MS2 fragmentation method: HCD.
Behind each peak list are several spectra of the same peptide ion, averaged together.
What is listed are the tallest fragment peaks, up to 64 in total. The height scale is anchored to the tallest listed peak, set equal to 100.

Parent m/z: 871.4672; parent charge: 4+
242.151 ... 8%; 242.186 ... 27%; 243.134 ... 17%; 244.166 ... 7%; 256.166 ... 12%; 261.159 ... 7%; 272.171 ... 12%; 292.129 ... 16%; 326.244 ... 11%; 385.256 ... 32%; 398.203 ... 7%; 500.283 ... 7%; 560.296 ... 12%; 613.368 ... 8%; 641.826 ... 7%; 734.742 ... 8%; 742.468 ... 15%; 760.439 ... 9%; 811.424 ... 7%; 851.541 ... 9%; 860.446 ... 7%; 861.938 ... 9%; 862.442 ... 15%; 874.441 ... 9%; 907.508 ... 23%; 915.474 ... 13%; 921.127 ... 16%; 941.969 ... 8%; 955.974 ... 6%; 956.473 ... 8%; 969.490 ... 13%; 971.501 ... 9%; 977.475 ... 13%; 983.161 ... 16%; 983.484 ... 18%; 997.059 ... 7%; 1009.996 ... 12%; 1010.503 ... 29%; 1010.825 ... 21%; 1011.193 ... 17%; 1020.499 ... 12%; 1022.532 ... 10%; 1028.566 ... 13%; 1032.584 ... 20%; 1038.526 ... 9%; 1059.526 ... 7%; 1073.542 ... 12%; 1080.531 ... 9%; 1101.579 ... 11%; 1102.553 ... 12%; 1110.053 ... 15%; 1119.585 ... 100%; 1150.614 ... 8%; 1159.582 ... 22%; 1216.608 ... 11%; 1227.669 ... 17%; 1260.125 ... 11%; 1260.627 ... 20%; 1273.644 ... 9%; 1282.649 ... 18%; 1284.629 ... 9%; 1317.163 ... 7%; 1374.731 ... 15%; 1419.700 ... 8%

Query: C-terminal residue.
R, that is, arginine.

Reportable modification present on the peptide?
Negative.

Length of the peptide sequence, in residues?
Peptide length = 30 residues.

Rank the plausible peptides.
VLLKPATQLSNVTVHDLYAHYPDFFIDIPR, 99%

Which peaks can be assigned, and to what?
242.151 (int QL); 242.186 (int LK); 261.159 (int FI); 272.171 (y2+); 326.244 (b3+); 385.256 (y3+); 398.203 (int PATQ); 500.283 (y4+); 560.296 (y9++); 613.368 (y5+); 641.826 (y10++); 760.439 (y6+); 851.541 (b8+); 907.508 (y7+); 997.059 (b18++); 1009.996 (y16++); 1010.503 (y26+++); 1010.825 (y26+++ iso1); 1022.532 (y8+); 1032.584 (b19++); 1059.526 (y17++); 1101.579 (y9-H2O+); 1102.553 (y9-NH3+); 1110.053 (y18++); 1119.585 (y9+); 1159.582 (y19++); 1216.608 (y20++); 1260.125 (y21++); 1260.627 (y21++ iso1); 1282.649 (y10+); 1419.700 (y11+)